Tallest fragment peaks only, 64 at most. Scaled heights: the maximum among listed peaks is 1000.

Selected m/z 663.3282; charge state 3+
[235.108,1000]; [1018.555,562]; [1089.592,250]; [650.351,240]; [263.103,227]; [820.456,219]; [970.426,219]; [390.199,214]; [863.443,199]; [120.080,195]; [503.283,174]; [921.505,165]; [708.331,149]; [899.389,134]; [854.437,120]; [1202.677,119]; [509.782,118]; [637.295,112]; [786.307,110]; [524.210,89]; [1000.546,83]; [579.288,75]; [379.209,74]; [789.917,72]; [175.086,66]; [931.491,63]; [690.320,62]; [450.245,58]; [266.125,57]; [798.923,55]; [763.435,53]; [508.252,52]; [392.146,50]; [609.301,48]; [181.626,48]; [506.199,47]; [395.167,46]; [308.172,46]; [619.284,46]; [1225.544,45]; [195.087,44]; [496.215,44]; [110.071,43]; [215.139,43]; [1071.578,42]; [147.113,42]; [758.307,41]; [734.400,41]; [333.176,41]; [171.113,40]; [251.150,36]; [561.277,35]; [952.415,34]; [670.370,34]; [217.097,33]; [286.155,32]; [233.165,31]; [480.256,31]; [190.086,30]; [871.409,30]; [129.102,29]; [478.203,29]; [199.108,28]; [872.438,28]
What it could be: {"DFEEAGHLAPTGLFLGGEK": "99%"}
Error: -3.0 ppm
Explained intensity: 81%
Bonds covered: 15 of 18
Taxon: Arabidopsis thaliana
Observed mass: 1986.963 Da
Matched peaks:
| m/z | ion |
|---|---|
| 147.113 | y1 |
| 333.176 | y3 |
| 390.199 | y4 |
| 503.283 | y5 |
| 650.351 | y6 |
| 763.435 | y7 |
| 820.456 | y8 |
| 921.505 | y9 |
| 1018.555 | y10 |
| 509.782 | y10^2 |
| 1089.592 | y11 |
| 1202.677 | y12 |
| 670.370 | y13^2 |
| 734.400 | y15^2 |
| 798.923 | y16^2 |
| 863.443 | y17^2 |
| 263.103 | b2 |
| 392.146 | b3 |
| 786.307 | b7 |
| 899.389 | b8 |
| 970.426 | b9 |
| 1225.544 | b12 |
| 129.102 | y1-H2O |
| 1000.546 | y10-H2O |
| 1071.578 | y11-H2O |
| 789.917 | y16-H2O^2 |
| 854.437 | y17-H2O^2 |
| 952.415 | b9-H2O |
| 235.108 | a2 |
| 758.307 | a7 |
| 171.113 | int GL |
| 195.087 | int GH |
| 199.108 | int PT |
| 251.150 | int HL |
| 266.125 | int AGH |
| 308.172 | int GHL |
| 379.209 | int AGHL |
| 395.167 | int EAGH |
| 110.071 | imm(H) |
| 120.080 | imm(F) |

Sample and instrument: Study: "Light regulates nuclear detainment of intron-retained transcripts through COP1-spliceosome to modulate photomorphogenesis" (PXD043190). Species sampled: Arabidopsis thaliana. The sample: genotype: DCS2 overexpression (YFP tag); treatment: immunoprecipitation bait DCS2 (YFP tag). The digesting enzyme was trypsin. MS2 spectra: HCD, acquired on Orbitrap Fusion.